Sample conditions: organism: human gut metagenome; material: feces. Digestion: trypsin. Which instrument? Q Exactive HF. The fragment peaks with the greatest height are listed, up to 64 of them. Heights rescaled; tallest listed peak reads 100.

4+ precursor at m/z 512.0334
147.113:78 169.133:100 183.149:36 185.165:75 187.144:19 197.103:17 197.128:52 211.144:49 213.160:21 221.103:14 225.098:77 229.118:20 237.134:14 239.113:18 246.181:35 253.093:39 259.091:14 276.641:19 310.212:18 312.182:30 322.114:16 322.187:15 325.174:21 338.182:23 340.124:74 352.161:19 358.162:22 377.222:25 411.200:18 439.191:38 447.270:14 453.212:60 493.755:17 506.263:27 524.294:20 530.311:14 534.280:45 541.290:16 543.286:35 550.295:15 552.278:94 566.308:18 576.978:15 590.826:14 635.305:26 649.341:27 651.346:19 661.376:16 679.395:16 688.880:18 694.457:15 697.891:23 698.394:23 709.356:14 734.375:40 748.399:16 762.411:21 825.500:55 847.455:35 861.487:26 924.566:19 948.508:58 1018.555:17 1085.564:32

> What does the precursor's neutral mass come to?
First m/z − 1.00728, then × 4: 2044.104 Da.

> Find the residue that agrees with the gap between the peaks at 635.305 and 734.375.
Spacing 99.070 -> valine (V), residue mass 99.068.

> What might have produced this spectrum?
VLSHDVPLVHTIVEEMVK (almost certain, 99%)

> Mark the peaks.
y1 at 147.113, y2 at 246.181, y3 at 377.222, y4 at 506.263, y5 at 635.305, y6 at 734.375, y7 at 847.455, y8 at 948.508, y9 at 1085.564, y9(2+) at 543.286, y12(2+) at 697.891, b2 at 213.160, b5 at 552.278, b5(2+) at 276.641, b6 at 651.346, b7 at 748.399, b8 at 861.487, y9-H2O(2+) at 534.280, y12-H2O(2+) at 688.880, b11-H2O(2+) at 590.826, a2 at 185.165, int. VP-CO at 169.133, int. PL-CO at 183.149, int. SH-CO at 197.103, int. VP at 197.128, int. PL at 211.144, int. HT-H2O at 221.103, int. SH at 225.098, int. VE at 229.118, int. VH at 237.134, int. HT at 239.113, int. HD at 253.093, int. EE at 259.091, int. VPL at 310.212, int. SHD-H2O at 322.114, int. LSH at 338.182, int. SHD at 340.124, int. HDV at 352.161, int. VEE at 358.162, int. SHDV at 439.191, int. PLVH at 447.270, int. LSHD at 453.212, y12(2+) M+1 at 698.394